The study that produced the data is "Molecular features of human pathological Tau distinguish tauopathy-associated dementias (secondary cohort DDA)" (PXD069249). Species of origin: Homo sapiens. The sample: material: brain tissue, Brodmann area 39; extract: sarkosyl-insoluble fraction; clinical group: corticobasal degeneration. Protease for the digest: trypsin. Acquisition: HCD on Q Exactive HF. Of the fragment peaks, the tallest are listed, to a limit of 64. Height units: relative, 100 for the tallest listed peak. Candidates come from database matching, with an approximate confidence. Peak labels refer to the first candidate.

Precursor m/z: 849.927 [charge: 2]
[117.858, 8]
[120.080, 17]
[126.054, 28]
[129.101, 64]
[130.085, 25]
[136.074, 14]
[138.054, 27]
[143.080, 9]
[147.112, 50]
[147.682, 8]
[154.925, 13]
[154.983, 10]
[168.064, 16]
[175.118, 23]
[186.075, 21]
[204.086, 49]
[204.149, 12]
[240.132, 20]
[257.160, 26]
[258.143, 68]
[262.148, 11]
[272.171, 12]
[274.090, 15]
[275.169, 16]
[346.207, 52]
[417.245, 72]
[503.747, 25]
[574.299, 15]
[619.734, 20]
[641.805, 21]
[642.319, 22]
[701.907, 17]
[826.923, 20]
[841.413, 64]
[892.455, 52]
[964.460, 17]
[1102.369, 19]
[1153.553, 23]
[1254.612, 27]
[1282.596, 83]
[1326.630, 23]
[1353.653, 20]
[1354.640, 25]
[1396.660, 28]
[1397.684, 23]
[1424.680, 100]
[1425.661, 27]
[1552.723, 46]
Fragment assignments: y1 +K = 147.112, y2 +Q = 275.169, y3 +A = 346.207, y4 +A = 417.245, b2 +AA = 143.080, b8 = 892.455, b9++ +N = 503.747, b10 +F = 1153.553, b11 +E = 1282.596, b11++ = 641.805, b12 +A = 1353.653, b13 +A = 1424.680, b14 +Q = 1552.723, y1-H2O = 129.101, y1-NH3 = 130.085, y2-H2O = 257.160, y2-NH3 = 258.143, precursor-NH3++ = 841.413, imm. F = 120.080, imm. Y = 136.074
Interpretation: AATS(fo)RYTLNFEAAQK
Certainty: tentative
Alternative assignments: AAT(fo)SRYTLNFEAAQK (speculative); AATSRYT(fo)LNFEAAQK (speculative)
Protein match: Versican core protein (VCAN, P13611); Species: Homo sapiens; Measured neutral mass: 1697.839 Da